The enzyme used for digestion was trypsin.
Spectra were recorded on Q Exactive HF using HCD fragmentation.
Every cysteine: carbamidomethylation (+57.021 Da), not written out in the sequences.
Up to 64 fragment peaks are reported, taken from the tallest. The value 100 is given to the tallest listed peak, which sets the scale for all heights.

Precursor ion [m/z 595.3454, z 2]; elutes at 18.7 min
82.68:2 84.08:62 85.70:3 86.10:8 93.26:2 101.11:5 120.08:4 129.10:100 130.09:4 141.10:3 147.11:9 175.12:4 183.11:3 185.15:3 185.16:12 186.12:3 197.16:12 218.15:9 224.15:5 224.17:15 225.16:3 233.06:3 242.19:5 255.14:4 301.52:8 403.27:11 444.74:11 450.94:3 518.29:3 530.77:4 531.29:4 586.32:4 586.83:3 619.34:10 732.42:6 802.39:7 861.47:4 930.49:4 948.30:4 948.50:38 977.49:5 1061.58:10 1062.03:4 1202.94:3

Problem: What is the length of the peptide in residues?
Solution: Number of residues: 11.

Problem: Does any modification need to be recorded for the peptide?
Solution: Yep: deamidation on N7.

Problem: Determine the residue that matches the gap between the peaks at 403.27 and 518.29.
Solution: For a gap of 115.02, the match is asparagine (N) with deamidation, with residue mass 115.03.

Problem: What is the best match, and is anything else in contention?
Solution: KISELTN(deam)GKAK
ID confidence: 99%

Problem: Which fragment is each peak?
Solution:
* 129.10 = y1-H2O
* 84.08 = K-NH3 immonium
* 948.50 = y9
* 224.17 = b2-H2O
* 403.27 = y4
* 1061.58 = y10
* 619.34 = y6
* 147.11 = y1
* 218.15 = y2
* 86.10 = L/I immonium
* 732.42 = y7
* 242.19 = b2
* 101.11 = a1
* 930.49 = y9-H2O
* 130.09 = y1-NH3
* 861.47 = y8
* 586.83 = p-NH3++
* 225.16 = b2-NH3
* 518.29 = y5

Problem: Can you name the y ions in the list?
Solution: y1, y2, y4, y5, y6, y7, y8, y9 and y10.

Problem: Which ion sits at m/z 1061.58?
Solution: mz=1061.58; ion=y10; description=the last 10 residues (ISELTNGKAK), charge 1+